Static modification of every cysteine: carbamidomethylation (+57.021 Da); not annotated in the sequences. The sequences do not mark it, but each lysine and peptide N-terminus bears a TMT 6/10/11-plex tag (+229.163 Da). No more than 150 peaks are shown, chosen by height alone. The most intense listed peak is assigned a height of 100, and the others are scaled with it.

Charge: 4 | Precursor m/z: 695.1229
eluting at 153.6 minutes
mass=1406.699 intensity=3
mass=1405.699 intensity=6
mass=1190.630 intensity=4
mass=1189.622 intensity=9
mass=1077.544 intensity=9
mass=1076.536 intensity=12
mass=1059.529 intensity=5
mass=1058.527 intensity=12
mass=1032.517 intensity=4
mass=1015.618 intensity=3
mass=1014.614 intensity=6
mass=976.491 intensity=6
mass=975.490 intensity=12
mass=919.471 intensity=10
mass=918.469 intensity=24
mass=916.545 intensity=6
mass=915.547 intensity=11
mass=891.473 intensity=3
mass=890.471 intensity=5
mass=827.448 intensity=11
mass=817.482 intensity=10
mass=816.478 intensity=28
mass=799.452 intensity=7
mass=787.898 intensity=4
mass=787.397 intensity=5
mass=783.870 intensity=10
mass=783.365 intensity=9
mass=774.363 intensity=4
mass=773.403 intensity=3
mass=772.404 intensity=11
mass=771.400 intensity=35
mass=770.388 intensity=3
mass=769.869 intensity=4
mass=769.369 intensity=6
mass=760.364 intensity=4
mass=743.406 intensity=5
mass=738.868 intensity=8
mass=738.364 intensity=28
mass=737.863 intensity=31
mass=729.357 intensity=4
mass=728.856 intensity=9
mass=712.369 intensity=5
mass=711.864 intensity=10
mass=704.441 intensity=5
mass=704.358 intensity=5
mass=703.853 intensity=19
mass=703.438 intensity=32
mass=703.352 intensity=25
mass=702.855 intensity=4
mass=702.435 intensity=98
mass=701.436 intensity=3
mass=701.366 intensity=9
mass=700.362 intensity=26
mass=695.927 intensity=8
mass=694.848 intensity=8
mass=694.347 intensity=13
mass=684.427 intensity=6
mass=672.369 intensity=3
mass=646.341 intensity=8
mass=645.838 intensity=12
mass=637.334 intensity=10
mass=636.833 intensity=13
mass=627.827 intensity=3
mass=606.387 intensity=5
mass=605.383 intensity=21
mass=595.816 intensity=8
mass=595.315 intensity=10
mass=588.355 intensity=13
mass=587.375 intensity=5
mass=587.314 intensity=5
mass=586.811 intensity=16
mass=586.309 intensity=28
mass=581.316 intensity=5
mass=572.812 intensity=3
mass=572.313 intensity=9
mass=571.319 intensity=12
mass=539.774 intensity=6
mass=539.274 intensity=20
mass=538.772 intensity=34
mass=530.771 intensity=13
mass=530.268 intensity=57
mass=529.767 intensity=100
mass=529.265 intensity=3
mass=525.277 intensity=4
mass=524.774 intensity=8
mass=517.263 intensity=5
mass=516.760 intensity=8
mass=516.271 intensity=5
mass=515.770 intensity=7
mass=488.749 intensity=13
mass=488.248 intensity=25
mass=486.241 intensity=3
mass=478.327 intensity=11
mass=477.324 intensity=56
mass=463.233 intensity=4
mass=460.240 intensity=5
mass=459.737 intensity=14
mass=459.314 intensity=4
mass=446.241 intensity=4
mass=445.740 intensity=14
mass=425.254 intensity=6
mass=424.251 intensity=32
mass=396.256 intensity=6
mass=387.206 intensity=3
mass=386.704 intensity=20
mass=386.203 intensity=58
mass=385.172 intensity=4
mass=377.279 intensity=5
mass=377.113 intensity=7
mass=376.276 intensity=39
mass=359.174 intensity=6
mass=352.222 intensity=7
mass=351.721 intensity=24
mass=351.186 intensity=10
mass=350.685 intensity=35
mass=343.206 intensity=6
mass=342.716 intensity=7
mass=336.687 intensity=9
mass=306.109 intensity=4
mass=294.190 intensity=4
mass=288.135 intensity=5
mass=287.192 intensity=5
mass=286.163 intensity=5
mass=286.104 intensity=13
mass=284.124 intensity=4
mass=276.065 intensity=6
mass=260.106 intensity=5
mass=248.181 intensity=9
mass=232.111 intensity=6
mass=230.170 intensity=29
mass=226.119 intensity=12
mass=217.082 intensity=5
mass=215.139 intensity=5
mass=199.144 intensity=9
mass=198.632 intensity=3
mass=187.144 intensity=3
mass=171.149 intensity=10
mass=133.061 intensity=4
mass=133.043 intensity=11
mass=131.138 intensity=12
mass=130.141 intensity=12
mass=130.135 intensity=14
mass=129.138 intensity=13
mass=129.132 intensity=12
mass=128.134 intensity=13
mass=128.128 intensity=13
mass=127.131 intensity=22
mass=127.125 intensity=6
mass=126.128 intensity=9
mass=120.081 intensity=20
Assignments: {"376.276": "y1", "477.324": "y2", "605.383": "y3", "702.435": "y4", "351.721": "y4(2+)", "816.478": "y5", "915.547": "y6", "1014.614": "y7", "287.192": "b1", "424.251": "b2", "571.319": "b3", "286.163": "b3(2+)", "700.362": "b4", "350.685": "b4(2+)", "771.400": "b5", "386.203": "b5(2+)", "918.469": "b6", "459.737": "b6(2+)", "975.490": "b7", "488.248": "b7(2+)", "1076.536": "b8", "538.772": "b8(2+)", "1189.622": "b9", "595.315": "b9(2+)", "645.838": "b10(2+)", "1405.699": "b11", "703.352": "b11(2+)", "783.365": "b12(2+)", "459.314": "y2-H2O", "587.375": "y3-H2O", "588.355": "y3-NH3", "294.190": "y3-H2O(2+)", "684.427": "y4-H2O", "342.716": "y4-H2O(2+)", "343.206": "y4-NH3(2+)", "799.452": "y5-NH3", "1058.527": "b8-H2O", "529.767": "b8-H2O(2+)", "586.309": "b9-H2O(2+)", "636.833": "b10-H2O(2+)", "774.363": "b12-H2O(2+)", "396.256": "a2", "672.369": "a4", "743.406": "a5", "890.471": "a6", "171.149": "internal VV-CO", "187.144": "internal TL-CO", "199.144": "internal VV", "215.139": "internal TL", "217.082": "internal TD", "226.119": "internal PQ", "232.111": "internal CV-CO", "260.106": "internal CV", "276.065": "internal DC", "359.174": "internal CVV", "377.113": "internal TDC", "120.081": "immonium F", "133.043": "immonium C(cam)", "230.170": "tag ion", "126.128": "reporter ion", "127.125": "reporter ion", "127.131": "reporter ion", "128.128": "reporter ion", "128.134": "reporter ion", "129.132": "reporter ion", "129.138": "reporter ion", "130.135": "reporter ion", "130.141": "reporter ion", "131.138": "reporter ion", "351.186": "b4(2+) iso1", "352.222": "y4(2+) iso1", "377.279": "y1 iso1", "386.704": "b5(2+) iso1", "387.206": "b5(2+) iso2", "425.254": "b2 iso1", "460.240": "b6(2+) iso1", "478.327": "y2 iso1", "488.749": "b7(2+) iso1", "530.268": "b8-H2O(2+) iso1", "530.771": "b8-H2O(2+) iso2", "539.274": "b8(2+) iso1", "539.774": "b8(2+) iso2", "586.811": "b9-H2O(2+) iso1", "587.314": "b9-H2O(2+) iso2", "595.816": "b9(2+) iso1", "606.387": "y3 iso1", "637.334": "b10-H2O(2+) iso1", "646.341": "b10(2+) iso1", "701.366": "b4 iso1", "703.438": "y4 iso1", "703.853": "b11(2+) iso1", "704.358": "b11(2+) iso2", "704.441": "y4 iso2", "772.404": "b5 iso1", "773.403": "b5 iso2", "783.870": "b12(2+) iso1", "817.482": "y5 iso1", "891.473": "a6 iso1", "916.545": "y6 iso1", "919.471": "b6 iso1", "976.491": "b7 iso1", "1015.618": "y7 iso1", "1059.529": "b8-H2O iso1", "1077.544": "b8 iso1", "1190.630": "b9 iso1", "1406.699": "b11 iso1"}
Shortlist:
* GHFEAFGTLTDCVVVVNPQTK (99%)
PTMs: only the fixed ones
Chemical formula: C119[13C]8H199N29[15N]2O36S
Precursor error: +0.0 ppm
Explained intensity: 83%
Protein match: Heterogeneous nuclear ribonucleoprotein A0 (HNRNPA0, Q13151)
Taxon: Homo sapiens
Stretches of unproven order: none

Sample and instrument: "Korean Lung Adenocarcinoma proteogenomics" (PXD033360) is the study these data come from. Taxon: Homo sapiens. Digested with trypsin. The fragmentation method was HCD, and the measurements were made on Q Exactive.